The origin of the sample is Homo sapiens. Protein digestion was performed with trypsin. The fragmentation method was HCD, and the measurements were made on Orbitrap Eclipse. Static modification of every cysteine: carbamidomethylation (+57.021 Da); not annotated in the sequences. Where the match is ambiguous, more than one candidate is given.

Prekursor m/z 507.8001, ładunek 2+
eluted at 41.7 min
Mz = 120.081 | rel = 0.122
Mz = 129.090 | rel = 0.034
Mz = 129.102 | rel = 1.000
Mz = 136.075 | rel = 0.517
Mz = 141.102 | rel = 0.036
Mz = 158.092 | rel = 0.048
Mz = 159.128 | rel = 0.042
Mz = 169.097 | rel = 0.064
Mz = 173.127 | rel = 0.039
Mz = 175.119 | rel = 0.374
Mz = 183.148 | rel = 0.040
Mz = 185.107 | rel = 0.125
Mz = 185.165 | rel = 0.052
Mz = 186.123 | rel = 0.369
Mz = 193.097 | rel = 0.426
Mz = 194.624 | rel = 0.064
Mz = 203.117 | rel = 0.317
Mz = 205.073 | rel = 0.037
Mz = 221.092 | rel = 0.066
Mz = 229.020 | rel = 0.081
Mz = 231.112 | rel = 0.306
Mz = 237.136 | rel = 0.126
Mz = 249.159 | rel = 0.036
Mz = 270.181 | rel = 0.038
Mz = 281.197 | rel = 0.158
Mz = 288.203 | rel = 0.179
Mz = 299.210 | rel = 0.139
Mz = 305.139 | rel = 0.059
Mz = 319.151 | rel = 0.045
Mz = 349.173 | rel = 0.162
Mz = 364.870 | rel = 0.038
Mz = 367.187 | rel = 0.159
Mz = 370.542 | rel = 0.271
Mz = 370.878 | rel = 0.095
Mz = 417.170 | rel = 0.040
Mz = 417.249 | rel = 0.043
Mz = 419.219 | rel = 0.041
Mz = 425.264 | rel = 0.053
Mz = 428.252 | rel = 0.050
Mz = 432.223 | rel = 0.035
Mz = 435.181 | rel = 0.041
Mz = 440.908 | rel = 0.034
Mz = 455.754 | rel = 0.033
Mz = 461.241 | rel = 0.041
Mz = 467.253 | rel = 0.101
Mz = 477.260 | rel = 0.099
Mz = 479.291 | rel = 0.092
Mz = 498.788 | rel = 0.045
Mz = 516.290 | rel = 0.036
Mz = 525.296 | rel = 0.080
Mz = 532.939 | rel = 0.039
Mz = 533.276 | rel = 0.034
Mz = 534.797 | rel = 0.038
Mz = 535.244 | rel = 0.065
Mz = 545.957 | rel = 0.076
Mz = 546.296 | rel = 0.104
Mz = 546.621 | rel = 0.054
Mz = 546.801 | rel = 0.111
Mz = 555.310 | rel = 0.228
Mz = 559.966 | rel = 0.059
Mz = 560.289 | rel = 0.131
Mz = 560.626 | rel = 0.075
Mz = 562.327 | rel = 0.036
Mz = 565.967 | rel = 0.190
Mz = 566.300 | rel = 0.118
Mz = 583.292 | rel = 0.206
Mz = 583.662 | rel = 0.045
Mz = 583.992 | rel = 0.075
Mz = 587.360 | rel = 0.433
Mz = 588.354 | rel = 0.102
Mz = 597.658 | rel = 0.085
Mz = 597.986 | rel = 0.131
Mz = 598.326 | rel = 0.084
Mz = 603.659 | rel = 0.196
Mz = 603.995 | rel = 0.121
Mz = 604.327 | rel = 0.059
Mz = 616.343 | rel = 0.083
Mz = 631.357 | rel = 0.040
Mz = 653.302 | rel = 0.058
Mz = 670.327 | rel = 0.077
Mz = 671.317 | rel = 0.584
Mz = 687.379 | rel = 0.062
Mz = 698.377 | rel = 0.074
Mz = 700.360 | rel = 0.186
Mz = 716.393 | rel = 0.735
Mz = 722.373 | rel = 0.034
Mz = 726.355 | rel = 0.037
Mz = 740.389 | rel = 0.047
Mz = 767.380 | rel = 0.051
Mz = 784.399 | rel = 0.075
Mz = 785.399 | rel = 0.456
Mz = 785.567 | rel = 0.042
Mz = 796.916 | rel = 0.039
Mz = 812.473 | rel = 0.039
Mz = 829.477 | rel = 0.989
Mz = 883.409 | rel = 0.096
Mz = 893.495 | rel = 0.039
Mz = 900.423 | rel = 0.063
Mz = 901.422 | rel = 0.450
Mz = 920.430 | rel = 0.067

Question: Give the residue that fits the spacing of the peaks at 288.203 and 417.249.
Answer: Gap: 129.046 | Match: glutamate (E) | Residue mass: 129.043

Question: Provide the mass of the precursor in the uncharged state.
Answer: From (m/z − 1.00728) × 2 we get 1013.586 Da.

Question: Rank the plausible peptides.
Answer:
1. GKLEGLELR - 99%

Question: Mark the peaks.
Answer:
m/z 158.092: y1-NH3
m/z 169.097: b2-NH3
m/z 175.119: y1
m/z 186.123: b2
m/z 281.197: b3-H2O
m/z 288.203: y2
m/z 299.210: b3
m/z 417.249: y3
m/z 428.252: b4
m/z 467.253: b5-H2O
m/z 479.291: y8++
m/z 498.788: parent-H2O++
m/z 587.360: y5
m/z 698.377: y6-H2O
m/z 716.393: y6
m/z 829.477: y7